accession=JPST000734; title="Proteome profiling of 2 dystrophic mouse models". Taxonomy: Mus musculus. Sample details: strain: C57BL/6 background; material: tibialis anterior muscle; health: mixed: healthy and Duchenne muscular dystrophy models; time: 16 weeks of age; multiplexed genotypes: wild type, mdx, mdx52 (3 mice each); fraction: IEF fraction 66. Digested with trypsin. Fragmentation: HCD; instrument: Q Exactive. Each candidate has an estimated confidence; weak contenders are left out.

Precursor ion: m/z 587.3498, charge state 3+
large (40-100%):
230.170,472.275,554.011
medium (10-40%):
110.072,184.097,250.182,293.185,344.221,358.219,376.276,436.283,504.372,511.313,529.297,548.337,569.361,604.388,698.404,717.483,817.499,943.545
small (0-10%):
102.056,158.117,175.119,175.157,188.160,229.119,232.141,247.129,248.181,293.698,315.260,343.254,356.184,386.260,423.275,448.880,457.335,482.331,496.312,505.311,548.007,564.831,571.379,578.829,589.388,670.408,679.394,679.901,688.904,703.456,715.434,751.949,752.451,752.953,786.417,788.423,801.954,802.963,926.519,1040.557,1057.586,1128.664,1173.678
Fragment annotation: 376.276: y1, 604.388: y2, 703.456: y3, 817.499: y4, 343.254: b1, 250.182: b2++, 293.698: b3++, 715.434: b4, 358.219: b4++, 943.545: b6, 472.275: b6++, 1057.586: b7, 529.297: b7++, 578.829: b8++, 482.331: b2-NH3, 569.361: b3-NH3, 698.404: b4-NH3, 926.519: b6-NH3, 1040.557: b7-NH3, 315.260: a1, 229.119: int(ID), 102.056: imm(E), 230.170: tag ion
Candidate: (+229.16)-LRSEIDNVK(+100.02)K(+229.16)
How sure: 90%
Mods: a TMT 6/10/11-plex tag on the N-terminus, succinylation on K9 and a TMT 6/10/11-plex tag on K10; Elemental formula: C71[13C]8H136N18[15N]2O24; Monoisotopic mass: 1759.0245 Da; Precursor mass error: +1.7 ppm; Bond coverage: 8 of 9; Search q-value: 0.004; Order not fixed by the main ion series: I5-D6